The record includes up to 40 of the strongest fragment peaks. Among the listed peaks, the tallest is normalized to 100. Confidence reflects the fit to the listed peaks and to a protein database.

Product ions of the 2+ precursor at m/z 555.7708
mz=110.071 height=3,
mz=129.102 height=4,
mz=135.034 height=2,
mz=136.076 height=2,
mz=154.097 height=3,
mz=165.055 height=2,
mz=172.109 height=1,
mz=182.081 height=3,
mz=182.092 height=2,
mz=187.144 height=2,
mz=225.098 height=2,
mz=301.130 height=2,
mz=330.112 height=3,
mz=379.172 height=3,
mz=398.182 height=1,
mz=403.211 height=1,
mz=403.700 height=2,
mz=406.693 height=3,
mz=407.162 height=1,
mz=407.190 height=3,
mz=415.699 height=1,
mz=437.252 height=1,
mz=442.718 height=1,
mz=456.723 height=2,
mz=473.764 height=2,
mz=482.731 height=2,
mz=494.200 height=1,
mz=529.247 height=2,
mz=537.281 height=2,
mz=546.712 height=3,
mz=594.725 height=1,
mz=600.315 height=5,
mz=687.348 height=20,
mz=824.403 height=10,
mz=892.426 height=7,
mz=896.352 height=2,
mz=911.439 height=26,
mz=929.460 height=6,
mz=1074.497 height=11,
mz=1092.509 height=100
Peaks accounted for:
- y7, 911.439
- y5, 687.348
- y6, 824.403
- b8, 929.460
- y4, 600.315
- imm. H, 110.071
- b7-NH3++, 407.190
- y1, 182.081
- b7-H2O++, 406.693
- imm. Y, 136.076
- b8-NH3++, 456.723
- b2-H2O, 182.092
- y8-H2O++, 482.731
- y6-H2O++, 403.700
- b5-NH3, 494.200
- y3, 437.252
- b7++, 415.699
- a2, 172.109
Proposed peptides: {"QASHSYRVY": 0.99}
Mods: none | Formula: C49H71N15O15 | Monoisotopic mass: 1109.5254 Da | Error: +1.5 ppm | Share of listed intensity explained: 38% | Bonds covered: 7 of 8 | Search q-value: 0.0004 | From protein: Protein SCO2 homolog, mitochondrial (SCO2, O43819) | Location: 200-208 | Organism: Homo sapiens | Order not fixed by the main ion series: Q1-A2

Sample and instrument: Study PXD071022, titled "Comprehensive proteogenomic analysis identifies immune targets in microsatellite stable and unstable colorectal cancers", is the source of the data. The sample comes from Homo sapiens. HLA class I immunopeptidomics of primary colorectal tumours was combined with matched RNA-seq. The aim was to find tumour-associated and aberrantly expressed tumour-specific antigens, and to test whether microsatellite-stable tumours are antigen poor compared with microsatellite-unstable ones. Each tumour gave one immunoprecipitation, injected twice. Conditions of this sample: material: primary tumor tissue (colon); clinical group: colorectal adenocarcinoma; extract: HLA class I peptides (W6/32 immunoprecipitation). Proteolytic digestion was not part of the sample preparation. The mass spectrometer was Orbitrap Ascend.